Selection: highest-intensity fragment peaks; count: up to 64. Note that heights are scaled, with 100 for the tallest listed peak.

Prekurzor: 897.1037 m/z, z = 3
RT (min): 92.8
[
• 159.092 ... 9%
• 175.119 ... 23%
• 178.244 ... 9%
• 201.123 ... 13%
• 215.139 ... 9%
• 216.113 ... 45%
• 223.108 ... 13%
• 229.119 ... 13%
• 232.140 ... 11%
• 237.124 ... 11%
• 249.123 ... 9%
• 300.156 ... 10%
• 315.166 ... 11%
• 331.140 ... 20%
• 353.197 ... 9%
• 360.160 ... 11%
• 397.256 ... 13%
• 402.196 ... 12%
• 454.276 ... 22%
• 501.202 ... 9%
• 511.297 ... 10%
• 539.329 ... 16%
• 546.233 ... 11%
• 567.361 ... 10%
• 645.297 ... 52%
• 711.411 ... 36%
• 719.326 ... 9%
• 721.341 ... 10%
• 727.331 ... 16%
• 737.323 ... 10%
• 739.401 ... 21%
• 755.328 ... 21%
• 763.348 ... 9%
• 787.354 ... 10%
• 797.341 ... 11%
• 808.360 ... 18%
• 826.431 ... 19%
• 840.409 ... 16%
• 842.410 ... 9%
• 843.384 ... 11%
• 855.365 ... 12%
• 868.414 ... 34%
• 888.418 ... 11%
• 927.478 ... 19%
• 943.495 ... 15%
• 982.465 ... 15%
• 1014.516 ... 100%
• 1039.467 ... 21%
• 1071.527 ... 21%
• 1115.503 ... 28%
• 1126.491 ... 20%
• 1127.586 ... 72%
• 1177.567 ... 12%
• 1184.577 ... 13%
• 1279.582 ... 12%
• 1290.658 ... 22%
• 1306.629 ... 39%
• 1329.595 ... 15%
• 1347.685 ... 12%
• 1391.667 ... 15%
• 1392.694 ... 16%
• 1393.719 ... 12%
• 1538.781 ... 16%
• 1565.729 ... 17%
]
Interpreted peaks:
| m/z | ion |
|---|---|
| 397.26 | y3+ |
| 454.28 | y4+ |
| 567.36 | y5+ |
| 711.41 | y7+ |
| 826.43 | y8+ |
| 927.48 | y9+ |
| 1014.52 | y10+ |
| 1127.59 | y11+ |
| 1290.66 | y12+ |
| 1538.78 | y14+ |
| 331.14 | b2+ |
| 546.23 | b4+ |
| 645.30 | b5+ |
| 808.36 | b6+ |
| 216.11 | a1+ |
| 201.12 | internal-IS |
| 249.12 | internal-FT |
| 315.17 | internal-TNV |
| 402.20 | internal-STNV |
| 159.09 | immonium W |
Possible sequences:
  (cam)-WSTNVYSQGAFTYISTDSGLGHIK	favoured
Observed mass: 2688.289 Da

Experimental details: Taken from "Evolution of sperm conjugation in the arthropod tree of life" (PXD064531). Experimental condition: organism: Cuerna striata; material: spermatostyles (pooled from several males); extract: SDS-PAGE gel slice, in-gel tryptic digest; fraction: gel slice 4. Proteins were proteolysed with trypsin. Measurements were performed with Orbitrap Fusion Lumos as the instrument.